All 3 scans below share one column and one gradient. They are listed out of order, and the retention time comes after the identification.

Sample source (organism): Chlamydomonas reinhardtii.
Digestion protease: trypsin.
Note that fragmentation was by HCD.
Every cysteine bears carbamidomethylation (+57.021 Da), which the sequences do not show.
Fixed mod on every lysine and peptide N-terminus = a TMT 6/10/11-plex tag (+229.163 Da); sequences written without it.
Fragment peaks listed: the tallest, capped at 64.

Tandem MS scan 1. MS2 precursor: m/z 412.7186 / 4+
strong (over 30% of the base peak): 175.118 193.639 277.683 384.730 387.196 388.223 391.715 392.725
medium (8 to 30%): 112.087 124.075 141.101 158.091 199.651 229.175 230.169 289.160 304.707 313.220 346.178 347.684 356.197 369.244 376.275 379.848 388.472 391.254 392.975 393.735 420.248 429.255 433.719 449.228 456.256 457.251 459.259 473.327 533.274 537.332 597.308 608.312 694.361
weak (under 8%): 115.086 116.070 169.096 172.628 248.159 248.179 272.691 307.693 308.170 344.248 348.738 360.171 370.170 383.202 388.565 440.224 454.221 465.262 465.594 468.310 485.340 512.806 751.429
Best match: RVS(ph)VDAPARPDR
Confidence: confident
Competing matches: n/a
Fragment assignments: immonium R-NH3 (112.087) | int. AP-CO (141.101) | y1-NH3 (158.091) | int. AP (169.096) | y1 (175.118) | b1²⁺ (193.639) | cleaved tag (230.169) | b3-H3PO4²⁺ (277.683) | y6-NH3²⁺ (347.684) | y6²⁺ (356.197) | y3-NH3 (370.170) | y7-NH3²⁺ (383.202) | b5-H3PO4²⁺ (384.730) | y3 (387.196) | p-H3PO4⁴⁺ (388.223) | p-H3PO4⁴⁺ 13C (388.472) | y7²⁺ (391.715) | b6-H3PO4²⁺ (420.248) | b5²⁺ (433.719) | y8-H2O²⁺ (440.224) | y8²⁺ (449.228) | b2-NH3 (468.310) | b2 (485.340) | y10-H3PO4²⁺ (533.274) | y5-NH3 (597.308) | y6-NH3 (694.361)
Elution time: 95.8 minutes

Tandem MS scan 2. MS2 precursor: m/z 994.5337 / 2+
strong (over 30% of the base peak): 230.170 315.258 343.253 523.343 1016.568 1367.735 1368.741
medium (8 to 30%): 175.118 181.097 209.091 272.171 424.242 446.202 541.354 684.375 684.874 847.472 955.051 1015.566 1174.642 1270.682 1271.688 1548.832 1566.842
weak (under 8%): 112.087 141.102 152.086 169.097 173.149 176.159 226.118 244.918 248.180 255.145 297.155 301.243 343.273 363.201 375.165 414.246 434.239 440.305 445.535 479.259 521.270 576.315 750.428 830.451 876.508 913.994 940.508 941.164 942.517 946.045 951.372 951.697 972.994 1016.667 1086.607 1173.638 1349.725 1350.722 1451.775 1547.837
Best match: LPT(ph)PPSAPAPPPAAAAPR
Confidence: confident
Competing matches: n/a
Fragment assignments: immonium R-NH3 (112.087) | int. AP-CO (141.102) | int. AP (169.097) | y1 (175.118) | cleaved tag (230.170) | y2-NH3 (255.145) | y2 (272.171) | a1 (315.258) | b1 (343.253) | int. PAPP (363.201) | y4 (414.246) | y9²⁺ (424.242) | int. PPPAA (434.239) | b2 (440.305) | int. PPAAAA (479.259) | int. PPSAPA (521.270) | b3-H3PO4 (523.343) | y15²⁺ (684.375) | y8 (750.428) | y9-NH3 (830.451) | y9 (847.472) | y11 (1015.566) | y12 (1086.607) | y13 (1173.638) | y14 (1270.682) | y15-H2O (1349.725) | y15-NH3 (1350.722) | y15 (1367.735) | y17-H3PO4 (1547.837)
Elution time: 184.5 minutes

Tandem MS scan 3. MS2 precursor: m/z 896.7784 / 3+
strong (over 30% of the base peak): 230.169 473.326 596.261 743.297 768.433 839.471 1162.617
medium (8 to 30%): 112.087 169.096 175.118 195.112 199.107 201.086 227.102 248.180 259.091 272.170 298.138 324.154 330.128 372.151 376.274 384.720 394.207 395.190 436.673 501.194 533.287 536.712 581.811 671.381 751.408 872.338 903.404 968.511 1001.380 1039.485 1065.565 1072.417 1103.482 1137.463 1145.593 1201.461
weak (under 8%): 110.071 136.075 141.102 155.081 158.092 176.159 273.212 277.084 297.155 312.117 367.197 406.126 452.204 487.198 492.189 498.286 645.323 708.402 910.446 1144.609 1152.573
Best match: S(ph)AQM(ox)EEAELLVPPEAPPAQLSR
Confidence: confident
Competing matches: n/a
Fragment assignments: immonium R-NH3 (112.087) | int. AP-CO (141.102) | y1-NH3 (158.092) | int. AP (169.096) | y1 (175.118) | int. PP (195.112) | int. PE-CO (199.107) | int. EA (201.086) | int. PE (227.102) | cleaved tag (230.169) | int. EE (259.091) | int. M(ox)E (277.084) | int. PAQ (297.155) | int. PEA (298.138) | int. EEA-H2O (312.117) | int. PPE (324.154) | int. EEA (330.128) | y7²⁺ (384.720) | int. PPAQ (394.207) | int. PPEA (395.190) | int. M(ox)EE (406.126) | b3-H3PO4 (498.286) | y10²⁺ (533.287) | y11²⁺ (581.811) | b3 (596.261) | b4-H3PO4 (645.323) | y6 (671.381) | b4 (743.297) | y7-NH3 (751.408) | y7 (768.433) | y8 (839.471) | b5 (872.338) | b6-H3PO4 (903.404) | y9 (968.511) | b6 (1001.380) | y10 (1065.565) | b7 (1072.417) | b8-H3PO4 (1103.482) | b8-CH4SO (1137.463) | y11-H2O (1144.609) | y11-NH3 (1145.593) | y11 (1162.617) | b8 (1201.461)
Elution time: 195.3 minutes